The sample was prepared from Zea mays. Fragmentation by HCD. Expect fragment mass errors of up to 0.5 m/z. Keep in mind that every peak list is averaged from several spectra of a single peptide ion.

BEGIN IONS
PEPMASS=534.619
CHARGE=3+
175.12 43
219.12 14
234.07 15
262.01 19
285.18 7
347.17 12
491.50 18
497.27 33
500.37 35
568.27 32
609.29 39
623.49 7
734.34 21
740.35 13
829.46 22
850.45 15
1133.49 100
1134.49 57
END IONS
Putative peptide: LNLKPEGHFNFSAK (confidence 60%)
Peaks accounted for:
y7	850.45
y10	1133.49
y13^3+	497.27
b7-18	734.34
y10 isotope	1134.49